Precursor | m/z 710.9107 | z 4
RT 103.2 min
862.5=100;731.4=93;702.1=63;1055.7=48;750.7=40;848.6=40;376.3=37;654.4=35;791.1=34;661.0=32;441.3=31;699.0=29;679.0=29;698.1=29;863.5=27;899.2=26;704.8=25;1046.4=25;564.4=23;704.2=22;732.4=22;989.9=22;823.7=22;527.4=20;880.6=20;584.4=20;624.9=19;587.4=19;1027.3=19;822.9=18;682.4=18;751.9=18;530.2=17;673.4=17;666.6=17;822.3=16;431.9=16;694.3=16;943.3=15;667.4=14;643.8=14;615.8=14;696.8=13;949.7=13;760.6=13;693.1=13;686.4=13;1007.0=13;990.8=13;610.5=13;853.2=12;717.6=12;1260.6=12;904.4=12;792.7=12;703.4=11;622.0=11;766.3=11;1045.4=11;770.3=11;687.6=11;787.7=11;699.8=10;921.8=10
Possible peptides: {"(tmt)-SPIGFPDTTDFLTK(tmt)PNIILHR": "almost certain"}
PTMs: a TMT 6/10/11-plex tag on the N-terminus and a TMT 6/10/11-plex tag on K14 | Chemical formula: C126[13C]8H212N30[15N]2O35 | Theoretical neutral mass: 2839.6002 Da | Precursor error: +4.7 ppm | Explained intensity: 40% | Backbone bonds with an ion: 12 of 20 | Species: Mus musculus | Measured neutral mass: 2839.614 Da
Ions assigned: 431.9 (y7 2+); 527.4 (b3); 584.4 (b4); 610.5 (y8 2+); 622.0 (b10-H2O 2+); 661.0 (y9 2+); 704.2 (y16 3+ or b11 2+); 717.6 (y10 2+); 731.4 (b5); 732.4 (b5 isotope); 791.1 (y11 2+); 848.6 (y12 2+); 862.5 (y7); 863.5 (y7 isotope); 899.2 (y13 2+); 949.7 (y14 2+); 1007.0 (y15 2+); 1055.7 (y16 2+); 1260.6 (b10)

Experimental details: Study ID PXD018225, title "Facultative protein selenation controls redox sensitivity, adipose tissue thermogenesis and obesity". Sample organism: Mus musculus. Peptides were produced with trypsin as the protease. Spectra from LTQ Orbitrap Velos, fragmentation method CID. Fragment masses are of low resolution, good to about 0.5 m/z.